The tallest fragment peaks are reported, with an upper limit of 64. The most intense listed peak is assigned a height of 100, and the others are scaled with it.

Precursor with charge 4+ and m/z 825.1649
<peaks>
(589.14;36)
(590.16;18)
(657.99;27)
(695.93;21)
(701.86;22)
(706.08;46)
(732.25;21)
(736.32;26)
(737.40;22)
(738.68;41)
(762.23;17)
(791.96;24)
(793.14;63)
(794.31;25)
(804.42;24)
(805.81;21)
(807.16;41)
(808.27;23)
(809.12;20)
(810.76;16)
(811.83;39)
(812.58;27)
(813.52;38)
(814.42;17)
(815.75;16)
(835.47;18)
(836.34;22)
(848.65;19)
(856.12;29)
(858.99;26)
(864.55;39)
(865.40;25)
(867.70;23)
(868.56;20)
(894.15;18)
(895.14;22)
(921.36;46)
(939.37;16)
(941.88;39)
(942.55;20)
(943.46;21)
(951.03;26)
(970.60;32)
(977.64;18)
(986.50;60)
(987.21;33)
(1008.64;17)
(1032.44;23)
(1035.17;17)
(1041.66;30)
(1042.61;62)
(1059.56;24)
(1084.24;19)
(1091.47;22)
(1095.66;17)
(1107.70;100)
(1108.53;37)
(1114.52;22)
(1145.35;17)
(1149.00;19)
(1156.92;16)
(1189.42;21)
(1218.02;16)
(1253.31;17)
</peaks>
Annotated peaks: 706.08 = y6 | 793.14 = y7 +S | 864.55 = y8 +A | 921.36 = y9 +G | 1084.24 = y10 +Y | 701.86 = b15 2+ | 858.99 = b18 2+ +NEA | 951.03 = b20 2+ +AL | 1107.70 = b23 2+ +ALE | 1253.31 = b26 2+ +YGA | 986.50 = b11 or b21 2+ | 794.31 = y7 M+1 | 865.40 = y8 M+1
Possible sequences:
#1 VLGAHILGPGAGEMVNEAALALEYGASCEDIAR (0.90)
Modified residues: none | Elemental formula: C142H229N39O47S2 | Cleavages seen: 8 of 32 | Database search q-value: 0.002 | Measured neutral mass: 3296.630 Da | Order not shown by the fragments: V1-V15, N16-A18, A19-L20, A21-E23, C28-R33

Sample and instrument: The digesting enzyme was trypsin. Fragmentation | CID. Low-resolution MS/MS; allow 0.5 m/z on fragment masses.